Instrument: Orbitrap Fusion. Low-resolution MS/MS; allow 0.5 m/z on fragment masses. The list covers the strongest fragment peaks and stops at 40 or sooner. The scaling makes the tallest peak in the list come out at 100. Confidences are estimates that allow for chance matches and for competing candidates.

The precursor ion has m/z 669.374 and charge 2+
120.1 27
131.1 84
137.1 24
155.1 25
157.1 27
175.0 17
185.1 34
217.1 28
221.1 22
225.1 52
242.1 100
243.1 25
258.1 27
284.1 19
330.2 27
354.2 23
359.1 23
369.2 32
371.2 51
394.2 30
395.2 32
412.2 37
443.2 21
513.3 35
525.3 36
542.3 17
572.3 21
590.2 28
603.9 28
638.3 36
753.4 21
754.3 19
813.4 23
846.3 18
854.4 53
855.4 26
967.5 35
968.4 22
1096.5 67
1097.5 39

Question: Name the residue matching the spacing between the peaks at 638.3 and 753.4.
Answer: A gap of 115.1 fits aspartate (D), residue mass 115.0.

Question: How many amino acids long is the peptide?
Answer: Peptide length = 11 residues.

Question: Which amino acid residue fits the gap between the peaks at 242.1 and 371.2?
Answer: The step is 129.1; glutamate (E) has residue mass 129.0 and matches it.

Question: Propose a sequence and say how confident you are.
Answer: LQELTDLLQEK(+8)
Probability correct: 99%

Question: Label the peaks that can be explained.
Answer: 155.1 -> y1+, 284.1 -> y2+, 412.2 -> y3+, 525.3 -> y4+, 638.3 -> y5+, 753.4 -> y6+, 854.4 -> y7+, 967.5 -> y8+, 1096.5 -> y9+, 242.1 -> b2+, 371.2 -> b3+, 813.4 -> b7+, 137.1 -> y1-H2O+, 394.2 -> y3-H2O+, 395.2 -> y3-NH3+, 603.9 -> y10-H2O++, 225.1 -> b2-NH3+, 354.2 -> b3-NH3+, 855.4 -> y7+ isotope, 968.4 -> y8+ isotope, 1097.5 -> y9+ isotope